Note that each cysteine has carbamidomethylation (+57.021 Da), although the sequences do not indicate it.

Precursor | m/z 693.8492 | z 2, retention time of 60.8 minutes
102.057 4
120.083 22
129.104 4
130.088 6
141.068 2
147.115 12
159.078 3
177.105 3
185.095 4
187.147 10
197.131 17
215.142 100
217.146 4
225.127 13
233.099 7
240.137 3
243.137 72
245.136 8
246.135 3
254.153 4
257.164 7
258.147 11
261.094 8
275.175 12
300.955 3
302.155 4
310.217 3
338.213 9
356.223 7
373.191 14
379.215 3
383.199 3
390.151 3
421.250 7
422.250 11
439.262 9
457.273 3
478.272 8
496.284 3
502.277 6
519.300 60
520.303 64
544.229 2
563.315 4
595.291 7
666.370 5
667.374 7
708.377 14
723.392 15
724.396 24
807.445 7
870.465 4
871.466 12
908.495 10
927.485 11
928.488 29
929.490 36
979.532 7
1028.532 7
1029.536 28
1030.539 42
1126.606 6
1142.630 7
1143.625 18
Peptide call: EMFATVLSEFGR
Estimated confidence: highly likely
Modifications: none
Formula: C62H95N15O19S
Error: +13.6 ppm
Explained intensity: 11%
Backbone bonds with an ion: 7 of 11
Stretches of unproven order: E1-M2, S8-E9, F10-R12
Peak annotations:
102.057 4 a1
120.083 22 immonium F
129.104 4 unknown
130.088 6 unknown
141.068 2 unknown
147.115 12 unknown
159.078 3 unknown
177.105 3 unknown
185.095 4 unknown
187.147 10 unknown
197.131 17 unknown
215.142 100 unknown
217.146 4 unknown
225.127 13 unknown
233.099 7 a2
240.137 3 unknown
243.137 72 unknown
245.136 8 unknown
246.135 3 unknown
254.153 4 unknown
257.164 7 unknown
258.147 11 unknown
261.094 8 b2
275.175 12 unknown
300.955 3 unknown
302.155 4 unknown
310.217 3 unknown
338.213 9 unknown
356.223 7 unknown
373.191 14 unknown
379.215 3 y3
383.199 3 unknown
390.151 3 b3-18
421.250 7 unknown
422.250 11 unknown
439.262 9 unknown
457.273 3 unknown
478.272 8 unknown
496.284 3 unknown
502.277 6 unknown
519.300 60 unknown
520.303 64 unknown
544.229 2 unknown
563.315 4 unknown
595.291 7 y5
666.370 5 unknown
667.374 7 unknown
708.377 14 y6
723.392 15 unknown
724.396 24 unknown
807.445 7 y7
870.465 4 unknown
871.466 12 unknown
908.495 10 y8
927.485 11 unknown
928.488 29 unknown
929.490 36 unknown
979.532 7 y9
1028.532 7 unknown
1029.536 28 unknown
1030.539 42 unknown
1126.606 6 y10
1142.630 7 unknown
1143.625 18 unknown
Probably mixed in: ELLTGFGFPFQK (2+), giving 147.115 (y1); 243.137 (b2); 275.175 (y2); 356.223 (b3); 457.273 (b4); 519.300 (y4); 666.370 (y5); 723.392 (y6); 870.465 (y7); 927.485 (y8); 1028.532 (y9)

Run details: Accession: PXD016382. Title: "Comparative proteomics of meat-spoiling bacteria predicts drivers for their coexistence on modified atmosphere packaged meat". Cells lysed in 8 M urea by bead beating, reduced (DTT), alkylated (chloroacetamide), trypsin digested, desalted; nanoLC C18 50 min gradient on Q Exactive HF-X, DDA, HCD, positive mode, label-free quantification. The sample: material: bacterial cells; medium: meat simulation medium; time: exponential growth phase. The sample was digested using trypsin. Instrument used: Q Exactive HF-X. Fragmentation used: HCD.